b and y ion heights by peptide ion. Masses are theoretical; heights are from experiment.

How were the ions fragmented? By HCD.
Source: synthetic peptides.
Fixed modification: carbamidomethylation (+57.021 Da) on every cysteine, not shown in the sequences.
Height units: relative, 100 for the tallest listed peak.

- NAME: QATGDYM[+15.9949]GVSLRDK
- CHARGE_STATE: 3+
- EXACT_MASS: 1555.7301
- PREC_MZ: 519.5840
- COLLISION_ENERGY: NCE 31
Peak m/z, relative abundance (%), ion
147.113, 23, y1
200.103, 12, b2
262.140, 6, y2
309.682, 6, y5++
359.216, 4, y6++
387.727, 17, y7++
418.241, 5, y3
461.245, 24, y8++
531.325, 10, y4
542.776, 64, y9++
600.290, 35, y10++
618.357, 100, y5
628.801, 85, y11++
648.306, 5, b12++
679.324, 55, y12++
705.820, 5, b13++
714.843, 6, y13++
717.425, 17, y6
774.447, 79, y7
END

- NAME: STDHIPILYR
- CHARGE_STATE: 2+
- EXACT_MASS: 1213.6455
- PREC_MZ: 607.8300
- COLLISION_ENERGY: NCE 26
Peak m/z, relative abundance (%), ion
175.119, 4, y1
189.087, 1, b2
304.114, 1, b3
338.182, 2, y2
441.173, 28, b4
451.266, 2, y3
456.277, 11, y7++
513.790, 9, y8++
554.257, 43, b5
564.314, 3, y9++
661.403, 100, y5
764.394, 1, b7
774.487, 14, y6
877.478, 2, b8
911.546, 3, y7
1026.573, 3, y8
1040.541, 1, b9
END

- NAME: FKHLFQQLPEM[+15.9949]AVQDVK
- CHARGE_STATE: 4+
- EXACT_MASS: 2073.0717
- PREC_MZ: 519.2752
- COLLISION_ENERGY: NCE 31
Peak m/z, relative abundance (%), ion
147.113, 31, y1
246.181, 62, y2
276.171, 5, b2
294.671, 4, y5++
337.195, 4, b5++
361.208, 15, y3
401.224, 2, b6++
403.707, 4, y7++
413.230, 2, b3
465.253, 30, b7++
472.576, 8, b11+++
489.267, 61, y4
516.755, 8, y9++
521.795, 100, b8++
526.314, 9, b4
570.322, 23, b9++
588.335, 49, y5
634.843, 75, b10++
659.372, 80, y6
673.382, 3, b5
708.361, 24, b11++
743.879, 17, b12++
801.441, 4, b6
806.408, 13, y7
929.499, 8, b7
1042.583, 26, b8
END

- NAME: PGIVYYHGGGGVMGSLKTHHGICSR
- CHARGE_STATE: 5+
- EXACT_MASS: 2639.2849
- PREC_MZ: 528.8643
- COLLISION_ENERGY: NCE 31
Peak m/z, relative abundance (%), ion
155.081, 54, b2
175.119, 24, y1
262.151, 12, y2
268.166, 30, b3
365.177, 52, y6++
367.234, 8, b4
415.713, 11, b7++
422.182, 14, y3
433.706, 9, y7++
484.230, 26, y8++
495.247, 43, y13+++
529.756, 97, b11++
535.266, 16, y4
548.277, 37, y9++
566.284, 18, y16+++
579.291, 46, b12++
585.291, 16, y17+++
592.287, 81, y5
604.298, 23, y18+++
648.336, 44, y11++
649.984, 37, y19+++
676.846, 100, y12++
693.361, 26, b6
729.346, 19, y6
742.366, 53, y13++
758.693, 18, y21+++
791.716, 24, y22+++
905.944, 14, y18++
END

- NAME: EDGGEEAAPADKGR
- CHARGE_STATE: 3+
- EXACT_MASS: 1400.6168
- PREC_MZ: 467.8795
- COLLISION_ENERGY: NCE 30
Peak m/z, relative abundance (%), ion
175.119, 1, y1
232.140, 3, y2
245.077, 5, b2
273.653, 2, y5++
322.180, 100, y6++
357.698, 33, y7++
360.235, 17, y3
393.217, 25, y8++
457.738, 27, y9++
475.262, 10, y4
522.259, 7, y10++
546.299, 13, y5
550.770, 6, y11++
579.281, 16, y12++
636.794, 5, y13++
643.352, 76, y6
714.389, 15, y7
785.426, 11, y8
914.469, 3, y9
END

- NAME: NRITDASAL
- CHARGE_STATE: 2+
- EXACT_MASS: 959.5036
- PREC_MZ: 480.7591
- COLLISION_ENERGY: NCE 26
Peak m/z, relative abundance (%), ion
132.102, 65, y1
203.139, 41, y2
271.151, 3, b2
290.171, 5, y3
300.659, 1, b5++
336.177, 5, b6++
361.208, 1, y4
379.693, 12, b7++
384.235, 3, b3
415.212, 5, b8++
476.235, 1, y5
485.283, 7, b4
600.310, 20, b5
671.347, 32, b6
758.379, 86, b7
829.416, 100, b8
END

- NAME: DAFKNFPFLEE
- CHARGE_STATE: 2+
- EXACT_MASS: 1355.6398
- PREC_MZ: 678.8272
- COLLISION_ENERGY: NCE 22
Peak m/z, relative abundance (%), ion
148.060, 28, y1
187.071, 11, b2
277.103, 71, y2
334.140, 10, b3
390.187, 26, y3
410.703, 13, b7++
462.235, 8, b4
484.237, 20, b8++
512.261, 3, y8++
537.255, 7, y4
540.779, 44, b9++
576.278, 7, b5
585.795, 17, y9++
605.301, 78, b10++
634.308, 66, y5
723.346, 69, b6
781.377, 6, y6
820.399, 8, b7
967.467, 73, b8
1023.515, 18, y8
1080.551, 100, b9
1170.583, 7, y9
1209.594, 18, b10
END

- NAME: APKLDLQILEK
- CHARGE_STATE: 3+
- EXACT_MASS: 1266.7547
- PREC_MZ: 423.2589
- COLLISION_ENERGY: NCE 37
Peak m/z, relative abundance (%), ion
147.113, 100, y1
169.097, 19, b2
251.665, 1, y4++
263.155, 10, b5++
276.155, 90, y2
297.192, 23, b3
319.697, 3, b6++
383.727, 1, b7++
389.239, 100, y3
410.276, 29, b4
502.324, 56, y4
525.303, 78, b5
550.340, 3, y9++
598.866, 1, y10++
630.382, 8, y5
638.387, 32, b6
743.466, 4, y6
766.446, 11, b7
858.493, 6, y7
879.530, 1, b8
971.577, 8, y8
1099.672, 1, y9
END

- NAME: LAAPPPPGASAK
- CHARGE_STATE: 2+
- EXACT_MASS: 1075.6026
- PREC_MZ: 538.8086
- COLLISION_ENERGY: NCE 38
Peak m/z, relative abundance (%), ion
147.113, 22, y1
185.128, 65, b2
218.150, 4, y2
256.166, 10, b3
265.650, 4, y6++
314.177, 39, y7++
362.703, 69, y8++
411.229, 66, y9++
433.241, 5, y5
530.293, 40, y6
627.346, 100, y7
724.399, 89, y8
821.452, 28, y9
END

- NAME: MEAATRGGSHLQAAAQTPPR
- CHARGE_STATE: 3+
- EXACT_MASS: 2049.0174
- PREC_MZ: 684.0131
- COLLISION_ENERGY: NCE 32
Peak m/z, relative abundance (%), ion
175.119, 28, y1
261.090, 25, b2
369.224, 22, y3
470.272, 12, y4
499.727, 75, b10++
556.269, 49, b11++
598.331, 10, y5
620.299, 100, b12++
655.817, 39, b13++
669.368, 42, y6
740.405, 51, y7
811.442, 72, y8
861.388, 29, b9
895.474, 49, y18++
939.501, 71, y9
998.447, 49, b10
1052.585, 13, y10
1111.531, 10, b11
END